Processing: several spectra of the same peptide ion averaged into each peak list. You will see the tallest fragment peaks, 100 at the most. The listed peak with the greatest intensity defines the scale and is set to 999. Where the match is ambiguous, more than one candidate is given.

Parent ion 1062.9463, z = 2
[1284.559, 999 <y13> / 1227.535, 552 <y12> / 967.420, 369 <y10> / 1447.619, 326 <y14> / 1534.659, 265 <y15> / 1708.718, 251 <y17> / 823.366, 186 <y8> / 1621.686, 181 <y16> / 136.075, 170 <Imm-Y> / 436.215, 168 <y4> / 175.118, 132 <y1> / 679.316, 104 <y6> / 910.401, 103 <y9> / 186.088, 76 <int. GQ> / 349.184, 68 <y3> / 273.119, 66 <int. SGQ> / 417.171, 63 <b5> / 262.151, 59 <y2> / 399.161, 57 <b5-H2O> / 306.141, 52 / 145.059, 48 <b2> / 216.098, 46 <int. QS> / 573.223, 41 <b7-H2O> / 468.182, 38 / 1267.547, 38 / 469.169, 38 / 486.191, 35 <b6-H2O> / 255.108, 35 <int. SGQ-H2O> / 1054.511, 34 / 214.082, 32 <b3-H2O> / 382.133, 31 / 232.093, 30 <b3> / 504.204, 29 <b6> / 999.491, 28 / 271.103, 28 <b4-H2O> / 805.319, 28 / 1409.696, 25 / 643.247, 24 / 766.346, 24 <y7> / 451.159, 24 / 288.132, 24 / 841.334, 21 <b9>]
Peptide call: SGSGQSSSYGPYGSGSGWSSSR (confident, 99%)
Monoisotopic mass: 2123.8781 Da | Matched intensity: 92% | Bond coverage: 17 of 21 | Source protein: Hornerin (HRNR, Q86YZ3) | Organism: Homo sapiens

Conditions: The sample is from Homo sapiens. Fragmentation | HCD.